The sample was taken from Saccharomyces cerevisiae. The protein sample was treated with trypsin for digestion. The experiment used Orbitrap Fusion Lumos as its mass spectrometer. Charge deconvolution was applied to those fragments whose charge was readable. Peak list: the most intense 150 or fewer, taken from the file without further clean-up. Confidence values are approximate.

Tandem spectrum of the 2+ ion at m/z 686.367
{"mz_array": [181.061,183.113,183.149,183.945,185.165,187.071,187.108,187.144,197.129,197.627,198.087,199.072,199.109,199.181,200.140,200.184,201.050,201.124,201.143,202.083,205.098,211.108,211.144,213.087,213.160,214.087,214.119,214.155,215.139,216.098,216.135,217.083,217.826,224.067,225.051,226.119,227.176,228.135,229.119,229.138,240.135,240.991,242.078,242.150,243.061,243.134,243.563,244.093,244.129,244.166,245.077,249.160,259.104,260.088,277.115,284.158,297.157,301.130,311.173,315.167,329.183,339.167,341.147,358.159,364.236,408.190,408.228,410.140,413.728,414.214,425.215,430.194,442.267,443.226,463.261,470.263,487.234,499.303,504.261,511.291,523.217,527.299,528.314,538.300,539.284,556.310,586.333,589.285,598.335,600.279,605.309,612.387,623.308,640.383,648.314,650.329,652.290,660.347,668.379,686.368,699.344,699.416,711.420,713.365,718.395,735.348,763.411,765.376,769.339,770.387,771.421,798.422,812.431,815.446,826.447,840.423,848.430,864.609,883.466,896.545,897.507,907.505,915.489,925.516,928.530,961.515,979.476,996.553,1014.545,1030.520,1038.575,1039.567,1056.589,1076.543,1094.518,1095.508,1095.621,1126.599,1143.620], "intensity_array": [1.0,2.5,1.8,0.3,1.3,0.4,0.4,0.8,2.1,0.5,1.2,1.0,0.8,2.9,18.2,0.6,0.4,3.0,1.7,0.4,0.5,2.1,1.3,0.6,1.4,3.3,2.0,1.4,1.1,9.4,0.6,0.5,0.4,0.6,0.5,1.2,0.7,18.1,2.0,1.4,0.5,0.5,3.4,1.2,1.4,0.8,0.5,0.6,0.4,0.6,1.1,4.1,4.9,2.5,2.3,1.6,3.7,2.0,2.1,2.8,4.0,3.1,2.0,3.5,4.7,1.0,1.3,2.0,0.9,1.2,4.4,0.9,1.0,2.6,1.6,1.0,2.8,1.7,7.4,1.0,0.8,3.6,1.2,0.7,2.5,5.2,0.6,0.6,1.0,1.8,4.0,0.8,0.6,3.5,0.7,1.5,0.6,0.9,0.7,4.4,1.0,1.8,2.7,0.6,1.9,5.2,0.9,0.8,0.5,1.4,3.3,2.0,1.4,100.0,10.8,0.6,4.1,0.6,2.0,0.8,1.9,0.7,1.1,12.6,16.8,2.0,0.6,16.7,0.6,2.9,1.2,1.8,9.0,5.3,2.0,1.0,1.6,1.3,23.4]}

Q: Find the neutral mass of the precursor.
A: 1370.719 Da, which is the difference m/z − 1.00728 multiplied by 2.

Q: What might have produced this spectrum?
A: LLHYLADVAVNGS, very strong, 99%

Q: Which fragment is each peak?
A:
a2 199.181
a2 isotope 200.184
b2 227.176
y3-H2O 259.104
y3-NH3 260.088
y3 277.115
b3 364.236
b7²⁺ 413.728
y5-NH3 430.194
b8²⁺ 463.261
a4 499.303
b4 527.299
a5 612.387
b5 640.383
parent²⁺ 686.368
b6 711.420
b7 826.447
b8-H2O 907.505
b8 925.516
b9 996.553
b10 1095.621

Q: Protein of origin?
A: Pyruvate carboxylase 1 (PYC1, P11154), residues 484 to 496.